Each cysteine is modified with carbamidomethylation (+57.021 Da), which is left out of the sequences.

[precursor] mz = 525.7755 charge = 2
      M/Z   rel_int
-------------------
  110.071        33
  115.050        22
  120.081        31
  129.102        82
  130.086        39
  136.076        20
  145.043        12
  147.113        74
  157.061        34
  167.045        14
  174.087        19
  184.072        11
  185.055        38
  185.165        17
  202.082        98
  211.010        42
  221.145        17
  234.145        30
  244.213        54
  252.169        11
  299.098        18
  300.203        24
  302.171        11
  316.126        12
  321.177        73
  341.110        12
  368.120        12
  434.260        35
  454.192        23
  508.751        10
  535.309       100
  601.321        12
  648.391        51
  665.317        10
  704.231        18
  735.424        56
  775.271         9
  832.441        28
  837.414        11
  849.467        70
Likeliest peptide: SNNSLTLSSK
ID confidence: 99%
Alternative assignments: none found
PTMs: none
Chemical formula: C42H75N13O18
Theoretical neutral mass: 1049.5353 Da
Precursor error: +1.1 ppm
Backbone bonds with an ion: 8 of 9
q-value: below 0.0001
Source protein: TNase-like domain-containing protein (EHI_005150, C4M0A8)
Organism: Entamoeba histolytica
Neutral mass: 1049.536 Da
Residues whose order the peaks leave open: S1-N2
Peak identities:
147.113	y1
234.145	y2
321.177	y3
434.260	y4
535.309	y5
648.391	y6
735.424	y7
849.467	y8
202.082	b2
316.126	b3
129.102	y1-H2O
130.086	y1-NH3
832.441	y8-NH3
184.072	b2-H2O
185.055	b2-NH3
299.098	b3-NH3
174.087	a2
302.171	int SLT

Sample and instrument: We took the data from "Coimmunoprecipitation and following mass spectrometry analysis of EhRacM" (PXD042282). The sample originates from Entamoeba histolytica HM-1:IMSS. Experimental condition: strain: HM-1:IMSS; material: trophozoites; genotype: HA-EhRacM overexpression; treatment: DSP crosslinking; medium: BIS medium; extract: anti-HA co-immunoprecipitation eluate. Protease used: trypsin. The instrument was Orbitrap Fusion Lumos.